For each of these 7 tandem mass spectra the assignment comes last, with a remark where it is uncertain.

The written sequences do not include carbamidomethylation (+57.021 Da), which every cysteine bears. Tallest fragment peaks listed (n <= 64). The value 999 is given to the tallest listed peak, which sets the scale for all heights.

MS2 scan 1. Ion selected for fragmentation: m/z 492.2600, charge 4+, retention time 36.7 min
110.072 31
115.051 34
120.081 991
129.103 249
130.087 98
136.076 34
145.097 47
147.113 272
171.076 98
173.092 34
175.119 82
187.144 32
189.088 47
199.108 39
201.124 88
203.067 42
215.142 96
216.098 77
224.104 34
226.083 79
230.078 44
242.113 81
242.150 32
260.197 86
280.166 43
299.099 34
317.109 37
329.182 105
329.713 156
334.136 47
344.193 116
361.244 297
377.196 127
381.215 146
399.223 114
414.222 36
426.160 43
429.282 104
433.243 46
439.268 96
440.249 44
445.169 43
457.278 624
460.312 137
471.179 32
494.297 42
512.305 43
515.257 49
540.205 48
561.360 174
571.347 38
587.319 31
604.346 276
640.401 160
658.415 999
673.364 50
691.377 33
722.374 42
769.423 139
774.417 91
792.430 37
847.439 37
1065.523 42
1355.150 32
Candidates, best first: {"KSQIFSTASDN[Deamidated]QPTVTIK": "toss-up", "KSQIFSTASDNQ[Deamidated]PTVTIK": "toss-up"}
These differ only in where the modification sits.
Identified fragments for the first candidate: y1 +K (147.113); y2 +I (260.197); y3 +T (361.244); y4 +V (460.312); y5 +T (561.360); y6 +P (658.415); y6(2+) (329.713); b3 +KSQ (344.193); b4 +I (457.278); b5 +F (604.346); b6 +S (691.377); b7 +T (792.430); b10 +ASD (1065.523); y1-18 (129.103); y1-17 (130.087); y6-18 (640.401); b2-17 (199.108); b4-18 (439.268); b4-17 (440.249); b5-17 (587.319); b6-18 (673.364); b7-18 (774.417); a4 (429.282); internal TA-28 (145.097); internal ST-18 (171.076); internal TA (173.092); internal ST (189.088); internal TV (201.124); internal SD (203.067); internal SQ (216.098); internal QI (242.150); internal SQI (329.182); internal PTVT (399.223); internal PTVTI (512.305); imm. F (120.081)

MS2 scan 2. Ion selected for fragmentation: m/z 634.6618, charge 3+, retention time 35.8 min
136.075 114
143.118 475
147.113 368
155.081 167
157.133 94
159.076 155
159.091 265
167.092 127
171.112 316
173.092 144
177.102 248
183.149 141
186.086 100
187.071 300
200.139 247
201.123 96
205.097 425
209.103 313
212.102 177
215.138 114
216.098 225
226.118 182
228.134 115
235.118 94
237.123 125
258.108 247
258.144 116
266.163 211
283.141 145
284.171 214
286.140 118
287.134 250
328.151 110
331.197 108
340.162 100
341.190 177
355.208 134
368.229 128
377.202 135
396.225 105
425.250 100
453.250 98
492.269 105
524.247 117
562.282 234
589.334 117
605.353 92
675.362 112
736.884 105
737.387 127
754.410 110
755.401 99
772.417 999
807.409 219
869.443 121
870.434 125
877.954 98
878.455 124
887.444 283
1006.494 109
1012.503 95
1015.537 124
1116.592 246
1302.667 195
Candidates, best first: {"FGGPAGLWTKDPLGQTEK": "near certain"}
Identified fragments: y1 +K (147.113); y3 +TE (377.202); y5 +GQ (562.282); y6 +L (675.362); y7 +P (772.417); y10 +TKD (1116.592); y11 +W (1302.667); y13(2+) +GL (736.884); y17(2+) (877.954); b2 +FG (205.097); b9 (887.444); b10 +K (1015.537); y2-18 (258.144); y7-18 (754.410); y7-17 (755.401); b9-18 (869.443); a2 (177.102); internal GGP (212.102); internal GPA (226.118); internal GGPA (283.141); internal GQT (287.134); internal PLGQ (396.225); imm. W (159.091); y13(2+) 13C (737.387); y17(2+) 13C (878.455)

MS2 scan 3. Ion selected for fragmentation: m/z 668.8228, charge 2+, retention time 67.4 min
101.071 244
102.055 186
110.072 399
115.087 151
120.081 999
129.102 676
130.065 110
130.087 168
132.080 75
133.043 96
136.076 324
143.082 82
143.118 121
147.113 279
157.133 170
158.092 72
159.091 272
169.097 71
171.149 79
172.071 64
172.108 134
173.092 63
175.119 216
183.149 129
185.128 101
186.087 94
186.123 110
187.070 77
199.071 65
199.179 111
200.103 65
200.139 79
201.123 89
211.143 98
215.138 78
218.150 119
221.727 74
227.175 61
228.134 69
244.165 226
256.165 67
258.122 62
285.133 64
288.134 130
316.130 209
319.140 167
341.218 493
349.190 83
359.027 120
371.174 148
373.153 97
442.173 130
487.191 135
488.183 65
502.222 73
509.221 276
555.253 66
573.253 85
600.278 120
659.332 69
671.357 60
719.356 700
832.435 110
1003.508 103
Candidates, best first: {"Q[Deamidated]GFGNLPICMAK": "very likely"}
Identified fragments: y1 +K (147.113); y2 +A (218.150); y3 +M (349.190); y4 +C (509.221); y6 +PI (719.356); y7 +L (832.435); y9 +GN (1003.508); b2 +Q[Deamidated]G (187.070); y1-18 (129.102); y1-17 (130.087); y2-18 (200.139); y2-17 (201.123); b3-18 (316.130); b4-18 (373.153); b5-18 (487.191); b5-17 (488.183); b6-18 (600.278); a1 (102.055); internal FGN (319.140); internal PIC (371.174); internal PICMA (573.253); imm. F (120.081); imm. C(cam) (133.043)

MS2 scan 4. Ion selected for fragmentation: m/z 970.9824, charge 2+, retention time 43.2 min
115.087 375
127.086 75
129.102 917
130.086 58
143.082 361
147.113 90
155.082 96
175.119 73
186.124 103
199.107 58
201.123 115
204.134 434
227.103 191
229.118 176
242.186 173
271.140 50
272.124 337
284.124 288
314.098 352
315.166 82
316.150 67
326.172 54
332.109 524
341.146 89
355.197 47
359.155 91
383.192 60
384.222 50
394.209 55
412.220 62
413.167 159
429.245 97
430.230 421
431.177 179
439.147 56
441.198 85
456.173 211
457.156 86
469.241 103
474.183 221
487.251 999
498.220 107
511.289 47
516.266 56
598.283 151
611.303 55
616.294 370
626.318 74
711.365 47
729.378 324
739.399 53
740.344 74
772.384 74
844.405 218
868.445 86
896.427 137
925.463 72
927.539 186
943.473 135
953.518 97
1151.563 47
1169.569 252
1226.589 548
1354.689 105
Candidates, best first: {"[Carbamyl]-VESDLKGPEVDIEGPEGK": "near certain"}
Identified fragments: y1 +K (147.113); y2 +G (204.134); y4 +PE (430.230); y5 +G (487.251); y6 +E (616.294); y7 +I (729.378); y8 +D (844.405); y9 +V (943.473); y11 +PE (1169.569); y12 +G (1226.589); y13 +K (1354.689); b1 +[Carbamyl]-V (143.082); b2 +E (272.124); b3 +S (359.155); b4 +D (474.183); b7 +LKG (772.384); y1-18 (129.102); y1-17 (130.086); y2-18 (186.124); y3-18 (315.166); y3-17 (316.150); y4-18 (412.220); y5-18 (469.241); y6-18 (598.283); y7-18 (711.365); y9-18 (925.463); y11-18 (1151.563); b3-18 (341.146); b4-18 (456.173); a1 (115.087); internal GP-28 (127.086); internal GP (155.082); internal PE-28 (199.107); internal DL-28 (201.123); internal PE (227.103); internal DL (229.118); internal LK (242.186); internal GPE (284.124); internal ESD-18 (314.098); internal PEV (326.172); internal ESD (332.109); internal GPEV (383.192); internal EGPE (413.167); internal PEVD (441.198)

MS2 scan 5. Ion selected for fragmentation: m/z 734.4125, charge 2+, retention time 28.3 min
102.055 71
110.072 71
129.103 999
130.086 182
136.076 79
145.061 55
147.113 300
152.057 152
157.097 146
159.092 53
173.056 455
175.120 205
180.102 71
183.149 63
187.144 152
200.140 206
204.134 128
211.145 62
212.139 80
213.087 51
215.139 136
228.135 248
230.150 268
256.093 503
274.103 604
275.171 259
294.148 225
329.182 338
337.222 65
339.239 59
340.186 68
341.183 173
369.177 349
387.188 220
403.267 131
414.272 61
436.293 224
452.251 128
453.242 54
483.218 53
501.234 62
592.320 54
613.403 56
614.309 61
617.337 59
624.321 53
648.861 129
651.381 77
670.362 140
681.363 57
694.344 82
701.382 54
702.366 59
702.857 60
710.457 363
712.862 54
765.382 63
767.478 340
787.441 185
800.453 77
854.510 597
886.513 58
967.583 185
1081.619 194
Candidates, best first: {"[Carbamyl]-ETLNISGPPLKAGK": "near certain"}
Identified fragments: y1 +K (147.113); y2 +G (204.134); y3 +A (275.171); y4 +K (403.267); y6 +PL (613.403); y7 +P (710.457); y8 +G (767.478); y9 +S (854.510); b1 +[Carbamyl]-E (173.056); b2 +T (274.103); b3 +L (387.188); b4 +N (501.234); b5 +I (614.309); y1-18 (129.103); y1-17 (130.086); b2-18 (256.093); b3-18 (369.177); b4-18 (483.218); a1 (145.061); internal PL-28 (183.149); internal TL-28 (187.144); internal KA (200.140); internal PL (211.145); internal TL (215.139); internal LN (228.135); internal TLN (329.182); internal PLK (339.239); internal PPLK (436.293); imm. E (102.055)

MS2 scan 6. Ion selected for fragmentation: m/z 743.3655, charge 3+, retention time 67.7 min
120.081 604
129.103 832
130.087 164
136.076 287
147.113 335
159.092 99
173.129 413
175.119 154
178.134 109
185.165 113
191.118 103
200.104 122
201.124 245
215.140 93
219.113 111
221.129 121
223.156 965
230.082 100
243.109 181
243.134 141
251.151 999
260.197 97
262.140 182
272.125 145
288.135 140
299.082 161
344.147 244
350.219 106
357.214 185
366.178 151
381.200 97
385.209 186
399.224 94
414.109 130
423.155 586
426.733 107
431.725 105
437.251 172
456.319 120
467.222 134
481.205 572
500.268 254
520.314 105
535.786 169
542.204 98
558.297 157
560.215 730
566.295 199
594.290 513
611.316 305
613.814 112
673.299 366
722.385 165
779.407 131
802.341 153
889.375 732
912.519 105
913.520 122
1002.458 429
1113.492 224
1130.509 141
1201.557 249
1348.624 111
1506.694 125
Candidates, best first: {"HLDDLKGTFAQ[Deamidated]LSELHCDK": "near certain"}
Identified fragments: y1 +K (147.113); y2 +D (262.140); y9 (1130.509); y10 +A (1201.557); y11 +F (1348.624); y13 +GT (1506.694); b2 +HL (251.151); b3 +D (366.178); b4 +D (481.205); b5 +L (594.290); b6 +K (722.385); b7 +G (779.407); y1-18 (129.103); y1-17 (130.087); y4-17 (542.204); y9-17 (1113.492); b7-18(2+) (381.200); b8-18(2+) (431.725); a2 (223.156); a5 (566.295); internal LDD (344.147); internal DLK (357.214); internal SELH (467.222); imm. F (120.081)

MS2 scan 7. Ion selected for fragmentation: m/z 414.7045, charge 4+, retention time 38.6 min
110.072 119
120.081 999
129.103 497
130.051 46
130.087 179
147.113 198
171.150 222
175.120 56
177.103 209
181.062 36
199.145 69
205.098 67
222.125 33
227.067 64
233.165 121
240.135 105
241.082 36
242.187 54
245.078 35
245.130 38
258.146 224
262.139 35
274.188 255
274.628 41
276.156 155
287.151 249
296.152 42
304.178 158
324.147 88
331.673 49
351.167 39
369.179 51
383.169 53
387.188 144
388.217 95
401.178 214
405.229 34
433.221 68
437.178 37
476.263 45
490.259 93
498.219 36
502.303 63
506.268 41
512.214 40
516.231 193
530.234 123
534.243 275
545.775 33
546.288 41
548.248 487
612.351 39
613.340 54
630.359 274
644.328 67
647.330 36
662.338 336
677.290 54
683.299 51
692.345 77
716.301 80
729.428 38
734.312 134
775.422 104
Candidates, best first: {"FREDEGFIKEEEK": "near certain"}
Identified fragments: y1 +K (147.113); y2 +E (276.156); y4 +EE (534.243); y5 +K (662.338); y5(2+) (331.673); y6 +I (775.422); y6(2+) (388.217); y8(2+) +GF (490.259); b2 +FR (304.178); b3 +E (433.221); b4 +D (548.248); b4(2+) (274.628); b5 +E (677.290); b6 +G (734.312); y1-18 (129.103); y1-17 (130.087); y2-18 (258.146); y3-18 (387.188); y4-18 (516.231); y5-18 (644.328); y9-18(2+) (545.775); b2-17 (287.151); b4-18 (530.234); b6-18 (716.301); a3 (405.229); internal GF-28 (177.103); internal GF (205.098); internal ED-18 (227.067); internal IK (242.187); internal ED (245.078); internal RED-18 (383.169); internal RED (401.178); imm. F (120.081)

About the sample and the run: The analysed material came from Homo sapiens. Digestion was done with trypsin. Peptides were fragmented with HCD.